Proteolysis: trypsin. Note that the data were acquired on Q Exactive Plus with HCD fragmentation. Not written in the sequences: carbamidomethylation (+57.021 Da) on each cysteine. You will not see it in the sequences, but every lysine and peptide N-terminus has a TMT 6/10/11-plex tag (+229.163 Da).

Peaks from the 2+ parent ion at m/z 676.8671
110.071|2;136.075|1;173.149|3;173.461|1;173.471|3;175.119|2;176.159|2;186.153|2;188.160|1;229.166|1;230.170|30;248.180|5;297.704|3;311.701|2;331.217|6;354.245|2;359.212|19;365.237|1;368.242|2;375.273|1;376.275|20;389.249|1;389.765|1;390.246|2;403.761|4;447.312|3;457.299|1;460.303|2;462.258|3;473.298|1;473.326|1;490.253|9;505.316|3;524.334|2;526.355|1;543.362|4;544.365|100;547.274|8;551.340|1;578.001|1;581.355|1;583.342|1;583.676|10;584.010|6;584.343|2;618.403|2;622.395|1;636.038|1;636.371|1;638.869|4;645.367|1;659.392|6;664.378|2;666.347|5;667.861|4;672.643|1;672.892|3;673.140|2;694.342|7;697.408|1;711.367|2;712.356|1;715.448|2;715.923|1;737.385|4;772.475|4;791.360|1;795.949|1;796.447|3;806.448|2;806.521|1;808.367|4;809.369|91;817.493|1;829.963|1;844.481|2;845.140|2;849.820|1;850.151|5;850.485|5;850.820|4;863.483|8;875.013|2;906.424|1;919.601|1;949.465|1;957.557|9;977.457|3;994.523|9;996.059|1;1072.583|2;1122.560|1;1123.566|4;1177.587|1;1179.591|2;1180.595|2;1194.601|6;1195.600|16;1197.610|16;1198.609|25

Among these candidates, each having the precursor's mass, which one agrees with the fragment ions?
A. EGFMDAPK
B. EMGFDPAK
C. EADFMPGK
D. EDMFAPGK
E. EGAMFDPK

Choose B, EMGFDPAK. For the b and y ions, the match counts are 9 for A, 13 for B, 4 for C, 4 for D and 5 for E.

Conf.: 0.99
Labelled peaks: 376.28 y1+, 447.31 y2+, 544.37 y3+, 659.39 y4+, 863.48 y6+, 994.52 y7+, 359.21 b1+, 490.25 b2+, 547.27 b3+, 694.34 b4+, 809.37 b5+, 906.42 b6+, 977.46 b7+, 526.36 y3-H2O+, 791.36 b5-H2O+, 331.22 a1+, 462.26 a2+, 666.35 a4+, 949.47 a7+, 667.86 prec-H2O++, 230.17 whole tag